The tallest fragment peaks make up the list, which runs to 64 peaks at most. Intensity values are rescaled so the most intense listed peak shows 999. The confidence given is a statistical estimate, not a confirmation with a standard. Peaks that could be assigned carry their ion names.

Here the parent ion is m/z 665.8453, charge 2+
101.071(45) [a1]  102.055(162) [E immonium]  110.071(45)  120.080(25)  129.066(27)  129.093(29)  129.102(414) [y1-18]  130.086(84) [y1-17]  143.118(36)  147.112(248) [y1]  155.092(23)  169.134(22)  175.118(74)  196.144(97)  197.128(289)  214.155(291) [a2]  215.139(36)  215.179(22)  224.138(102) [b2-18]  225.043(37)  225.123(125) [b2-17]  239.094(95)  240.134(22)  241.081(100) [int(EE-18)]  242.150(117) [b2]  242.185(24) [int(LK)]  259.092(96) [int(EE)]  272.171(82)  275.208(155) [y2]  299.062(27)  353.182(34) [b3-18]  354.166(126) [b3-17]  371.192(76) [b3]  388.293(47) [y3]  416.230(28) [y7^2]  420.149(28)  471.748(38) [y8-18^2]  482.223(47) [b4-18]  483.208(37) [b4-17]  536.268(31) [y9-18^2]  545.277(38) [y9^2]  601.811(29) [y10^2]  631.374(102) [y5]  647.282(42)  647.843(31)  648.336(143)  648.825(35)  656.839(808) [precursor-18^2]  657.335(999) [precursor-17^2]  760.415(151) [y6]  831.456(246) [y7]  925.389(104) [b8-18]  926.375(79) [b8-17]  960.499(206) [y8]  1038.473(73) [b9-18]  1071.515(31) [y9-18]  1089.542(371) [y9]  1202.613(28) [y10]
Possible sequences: {"QLEEAENELKK": "99%"}
PTMs: none
Monoisotopic mass: 1329.6776 Da
Precursor mass error: -1.2 ppm
Bonds covered: 9 of 10
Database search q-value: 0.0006
Taxon: Mus musculus
Precursor neutral mass: 1329.676 Da

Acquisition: The study covers Bos taurus and Mus musculus. The study tests whether targeting mitochondrial reactive oxygen species with MitoQuinone alleviates house dust mite induced allergic airway disease in lean (low-fat diet) and obese (high-fat diet) mice. Lung lysates were enriched for cysteine-sulfenylated proteins to profile the airway oxidome across the PBS, HDM and HDM plus MitoQ groups in each diet. The sample: material: lung tissue; extract: DCP-Bio1 pull-down of cysteine-sulfenylated proteins. Digestion of the proteins employed trypsin. Spectra were acquired on Q Exactive Plus.